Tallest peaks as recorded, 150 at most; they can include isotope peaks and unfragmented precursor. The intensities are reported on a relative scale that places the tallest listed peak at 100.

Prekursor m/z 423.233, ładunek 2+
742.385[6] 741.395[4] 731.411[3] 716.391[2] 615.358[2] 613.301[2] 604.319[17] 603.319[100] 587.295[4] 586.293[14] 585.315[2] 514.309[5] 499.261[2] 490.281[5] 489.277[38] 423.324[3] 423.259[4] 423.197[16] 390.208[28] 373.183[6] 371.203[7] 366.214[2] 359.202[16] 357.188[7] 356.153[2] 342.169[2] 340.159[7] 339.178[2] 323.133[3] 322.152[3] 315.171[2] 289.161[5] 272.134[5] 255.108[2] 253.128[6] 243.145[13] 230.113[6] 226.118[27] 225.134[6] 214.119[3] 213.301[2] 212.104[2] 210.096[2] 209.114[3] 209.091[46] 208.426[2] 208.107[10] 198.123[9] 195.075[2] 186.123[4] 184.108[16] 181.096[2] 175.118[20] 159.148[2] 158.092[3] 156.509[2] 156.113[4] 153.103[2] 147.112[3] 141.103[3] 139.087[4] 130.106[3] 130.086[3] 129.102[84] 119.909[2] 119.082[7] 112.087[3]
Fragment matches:
| m/z | ion |
|---|---|
| 175.118 | y1 |
| 289.161 | y2 |
| 390.208 | y3 |
| 489.277 | y4 |
| 603.319 | y5 |
| 731.411 | y6 |
| 366.214 | y6²⁺ |
| 243.145 | b2 |
| 357.188 | b3 |
| 158.092 | y1-NH3 |
| 272.134 | y2-NH3 |
| 373.183 | y3-NH3 |
| 586.293 | y5-NH3 |
| 225.134 | b2-H2O |
| 226.118 | b2-NH3 |
| 339.178 | b3-H2O |
| 340.159 | b3-NH3 |
| 186.123 | internal NV-CO |
| 214.119 | internal NV |
| 112.087 | Imm-R-NH3 |
| 490.281 | y4 13C |
| 587.295 | y5-NH3 13C |
| 604.319 | y5 13C |
Peptide: NKNVTNR
Confidence: secure, 99%
PTMs: none | Theoretical neutral mass: 844.4515 Da | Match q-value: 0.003 | Source protein: Integrin beta-1 (ITGB1, P05556) | Residues: 92-98 | Measured neutral mass: 844.451 Da | Stretches of unproven order: none

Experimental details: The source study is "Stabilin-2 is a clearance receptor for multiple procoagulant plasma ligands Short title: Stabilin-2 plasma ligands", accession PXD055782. Sample organism: Homo sapiens. Recorded for this sample: material: cultured cells incubated with human plasma; treatment: human plasma and biotin (TurboID proximity labeling); extract: streptavidin pull-down of biotinylated proteins. The proteins had been digested by trypsin. Fragmentation by HCD; spectra measured on Q Exactive.